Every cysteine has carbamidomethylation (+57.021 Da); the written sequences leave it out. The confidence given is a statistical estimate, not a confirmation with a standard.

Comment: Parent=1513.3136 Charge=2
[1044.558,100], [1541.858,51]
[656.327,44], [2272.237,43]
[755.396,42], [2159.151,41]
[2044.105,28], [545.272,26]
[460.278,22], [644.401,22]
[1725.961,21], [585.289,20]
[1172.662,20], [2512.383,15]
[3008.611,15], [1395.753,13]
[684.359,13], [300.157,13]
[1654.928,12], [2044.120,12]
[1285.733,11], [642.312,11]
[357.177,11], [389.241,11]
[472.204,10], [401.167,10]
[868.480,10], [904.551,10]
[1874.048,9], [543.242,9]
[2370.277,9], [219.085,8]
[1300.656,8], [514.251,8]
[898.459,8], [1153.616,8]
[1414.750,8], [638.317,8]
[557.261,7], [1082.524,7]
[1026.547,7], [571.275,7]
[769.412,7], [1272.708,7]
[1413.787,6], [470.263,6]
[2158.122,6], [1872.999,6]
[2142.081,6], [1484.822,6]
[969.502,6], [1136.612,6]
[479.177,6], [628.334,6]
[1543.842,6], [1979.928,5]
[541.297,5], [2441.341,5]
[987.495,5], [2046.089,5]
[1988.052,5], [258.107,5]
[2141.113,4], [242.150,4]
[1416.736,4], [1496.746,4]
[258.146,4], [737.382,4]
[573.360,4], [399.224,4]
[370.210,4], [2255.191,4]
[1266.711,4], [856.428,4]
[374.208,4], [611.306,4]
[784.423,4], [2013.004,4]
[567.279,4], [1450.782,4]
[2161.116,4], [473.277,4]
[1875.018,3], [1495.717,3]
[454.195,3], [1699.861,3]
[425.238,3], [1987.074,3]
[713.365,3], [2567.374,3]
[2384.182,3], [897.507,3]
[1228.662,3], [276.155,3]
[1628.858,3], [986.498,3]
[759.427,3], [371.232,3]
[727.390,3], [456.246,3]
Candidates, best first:
#1 LADVDAAVINGNFAIGAQLKPSTDALALEK	0.99
Monoisotopic mass: 3024.6132 Da
Precursor mass error: -0.2 ppm
Intensity explained: 58%
Backbone bonds with an ion: 23 of 29
From protein: Lipoprotein (SRIMR7_33985, A0ABY3ZBL7)
Organism: Streptomyces rimosus
Observed mass: 3024.613 Da
Interpreted peaks: 242.150 -> QL internal, 258.107 -> DAA internal, 258.146 -> y2-H2O, 276.155 -> y2, 300.157 -> b3, 357.177 -> VDAA internal, 370.210 -> IGAQ internal, 371.232 -> y3-H2O, 389.241 -> y3, 399.224 -> b4, 401.167 -> ADVD internal, 460.278 -> y4, 472.204 -> PSTDA internal, 514.251 -> b5, 567.279 -> b6-H2O, 573.360 -> y5, 585.289 -> b6, 628.334 -> a7, 638.317 -> b7-H2O, 644.401 -> y6, 656.327 -> b7, 737.382 -> b8-H2O, 755.396 -> b8, 759.427 -> y7, 868.480 -> b9, 1026.547 -> y10-H2O, 1044.558 -> y10, 1172.662 -> y11, 1285.733 -> y12, 1300.656 -> b13, 1413.787 -> y13, 1484.822 -> y14, 1541.858 -> y15, 1654.928 -> y16, 1725.961 -> y17, 1987.074 -> y19, 2044.105 -> y20, 2141.113 -> y21-NH3, 2158.122 -> y21, 2370.277 -> y23, 2441.341 -> y24, 2512.383 -> y25

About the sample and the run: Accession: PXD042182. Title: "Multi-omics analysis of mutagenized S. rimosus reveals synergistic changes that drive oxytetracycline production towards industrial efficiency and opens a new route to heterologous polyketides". Source species: Streptomyces rimosus subsp. rimosus. Recorded for this sample: material: cells. The digestion used trypsin. Instrument = Q Exactive HF. The peak lists were processed by MaxQuant, which moves fragments of known charge to their 1+ m/z.